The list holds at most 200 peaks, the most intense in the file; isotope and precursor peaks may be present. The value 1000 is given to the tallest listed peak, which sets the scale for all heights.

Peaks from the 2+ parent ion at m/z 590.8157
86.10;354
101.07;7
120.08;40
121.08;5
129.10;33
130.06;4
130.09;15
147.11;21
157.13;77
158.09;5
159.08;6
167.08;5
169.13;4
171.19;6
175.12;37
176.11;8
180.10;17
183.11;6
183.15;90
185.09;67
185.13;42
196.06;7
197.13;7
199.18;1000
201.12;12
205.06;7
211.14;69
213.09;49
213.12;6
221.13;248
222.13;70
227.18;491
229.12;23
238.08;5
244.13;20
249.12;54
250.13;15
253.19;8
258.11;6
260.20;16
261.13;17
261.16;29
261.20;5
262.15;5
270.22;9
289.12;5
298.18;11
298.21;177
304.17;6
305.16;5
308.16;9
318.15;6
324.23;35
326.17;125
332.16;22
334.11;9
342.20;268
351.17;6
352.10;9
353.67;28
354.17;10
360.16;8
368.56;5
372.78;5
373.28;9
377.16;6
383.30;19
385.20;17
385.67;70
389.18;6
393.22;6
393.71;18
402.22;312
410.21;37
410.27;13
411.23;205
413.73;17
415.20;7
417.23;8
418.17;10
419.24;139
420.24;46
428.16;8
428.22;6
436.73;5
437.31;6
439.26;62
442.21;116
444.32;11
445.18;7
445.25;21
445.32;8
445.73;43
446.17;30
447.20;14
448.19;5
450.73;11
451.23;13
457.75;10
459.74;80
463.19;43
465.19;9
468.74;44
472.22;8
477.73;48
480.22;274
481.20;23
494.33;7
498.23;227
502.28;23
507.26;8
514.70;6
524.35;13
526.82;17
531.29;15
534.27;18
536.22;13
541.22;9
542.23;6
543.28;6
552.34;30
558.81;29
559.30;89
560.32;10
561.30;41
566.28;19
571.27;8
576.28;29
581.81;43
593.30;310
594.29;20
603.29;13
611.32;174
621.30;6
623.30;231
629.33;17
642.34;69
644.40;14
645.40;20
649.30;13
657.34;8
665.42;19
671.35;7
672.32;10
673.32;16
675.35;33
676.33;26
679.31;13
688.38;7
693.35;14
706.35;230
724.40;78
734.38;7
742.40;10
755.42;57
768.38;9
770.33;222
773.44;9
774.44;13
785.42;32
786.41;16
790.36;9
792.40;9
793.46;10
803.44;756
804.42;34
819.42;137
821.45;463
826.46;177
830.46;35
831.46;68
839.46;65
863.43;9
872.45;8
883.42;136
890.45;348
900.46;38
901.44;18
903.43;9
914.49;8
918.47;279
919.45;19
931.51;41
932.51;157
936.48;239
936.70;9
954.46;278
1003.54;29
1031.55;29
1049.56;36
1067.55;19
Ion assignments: 86.10 -> immonium L/I | 120.08 -> immonium F | 121.08 -> immonium F iso1 | 158.09 -> y1-NH3 | 175.12 -> y1 | 199.18 -> a2 | 227.18 -> b2 | 270.22 -> a3 | 298.21 -> b3 | 305.16 -> y2-NH3 | 318.15 -> int(LM(ox)G) | 332.16 -> int(ALM(ox)) | 352.10 -> int(M(ox)GM(ox)) | 353.67 -> y6-CH4SO^2 | 377.16 -> y6-NH3^2 | 385.67 -> y6^2 | 410.21 -> y7-CH4SO^2 | 419.24 -> y3 | 442.21 -> y7^2 | 445.25 -> int(LALM(ox)) | 445.73 -> y8-CH4SO^2 | 465.19 -> int(LM(ox)GM(ox)) | 477.73 -> y8^2 | 494.33 -> b5-CH4SO | 502.28 -> y4-CH4SO | 534.27 -> y9^2 | 558.81 -> prec-CH4SO^2 | 559.30 -> y5-CH4SO | 566.28 -> y4 | 581.81 -> prec-H2O^2 | 623.30 -> y5 | 770.33 -> y6 | 819.42 -> y7-CH4SO | 883.42 -> y7 | 890.45 -> y8-CH4SO | 954.46 -> y8 | 1003.54 -> y9-CH4SO
Rank 1: LLALM(ox)GM(ox)PFR
Match confidence: very high
Modified residues: oxidation on M5 and oxidation on M7; Formula: C53H89N13O13S2; Theoretical neutral mass: 1179.6144 Da; Explained intensity: 37%; Bonds covered: 8 of 9; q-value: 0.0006; From protein: Large ribosomal subunit protein uL5c (KIW84_033537, A0A9D4XXV9); Position in protein: 231-240; Protein's organism: Pisum sativum; Measured neutral mass: 1179.617 Da
Likely co-fragmented peptide: TFTGEAEAILK, 2+, precursor 590.32. Ions: 147.11 -> y1 | 249.12 -> b2 | 260.20 -> y2 | 373.28 -> y3 | 444.32 -> y4 | 644.40 -> y6 | 773.44 -> y7 | 830.46 -> y8 | 931.51 -> y9

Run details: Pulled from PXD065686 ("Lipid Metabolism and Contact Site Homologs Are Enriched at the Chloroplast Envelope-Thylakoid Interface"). Organism(s): Lathyrus oleraceus. Sample details: material: chloroplast membrane fraction; extract: sucrose gradient membrane fraction, in-gel tryptic digest. Protease used: trypsin. Source instrument: Orbitrap Eclipse.